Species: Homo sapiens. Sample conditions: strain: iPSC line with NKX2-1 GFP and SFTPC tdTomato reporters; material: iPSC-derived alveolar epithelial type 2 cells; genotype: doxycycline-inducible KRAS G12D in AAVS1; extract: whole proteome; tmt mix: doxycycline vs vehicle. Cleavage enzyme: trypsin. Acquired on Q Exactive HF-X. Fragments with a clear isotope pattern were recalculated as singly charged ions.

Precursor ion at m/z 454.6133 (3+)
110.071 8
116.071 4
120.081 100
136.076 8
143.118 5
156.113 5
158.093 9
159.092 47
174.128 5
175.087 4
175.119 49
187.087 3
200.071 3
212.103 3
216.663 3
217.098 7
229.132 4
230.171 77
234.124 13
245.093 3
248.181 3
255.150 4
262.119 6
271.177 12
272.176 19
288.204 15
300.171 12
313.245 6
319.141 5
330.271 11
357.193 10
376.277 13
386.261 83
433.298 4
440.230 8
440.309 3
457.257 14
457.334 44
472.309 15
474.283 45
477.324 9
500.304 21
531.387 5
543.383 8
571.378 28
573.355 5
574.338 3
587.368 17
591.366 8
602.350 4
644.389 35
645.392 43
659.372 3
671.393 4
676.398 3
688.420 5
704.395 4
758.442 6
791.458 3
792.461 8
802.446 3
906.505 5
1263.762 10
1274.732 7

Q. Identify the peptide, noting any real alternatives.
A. VK[TMT6plex]NFGIWLR
Chance of being right: 99%

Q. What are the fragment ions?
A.
ion	m/z
imm F	120.081
y1-NH3	158.093
imm W	159.092
y1	175.119
y3-NH3++	229.132
tag ion	230.171
int. NF-CO	234.124
int. NF	262.119
y2-NH3	271.177
int. IW-CO	272.176
y2	288.204
int. IW	300.171
int. NFG	319.141
int. GIW	357.193
b2-NH3	440.309
y3-NH3	457.257
b2	457.334
int. K[TMT6plex]N	472.309
y3	474.283
a3	543.383
b3	571.378
y4	587.368
y5	644.389
int. K[TMT6plex]NFG	676.398
b5-NH3	758.442
y6	791.458

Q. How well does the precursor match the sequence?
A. We calculate m/z 454.6134, so the error is -0.1 ppm.

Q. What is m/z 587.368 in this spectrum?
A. It is y4 at m/z 587.368: the last 4 residues (IWLR), charge 1+.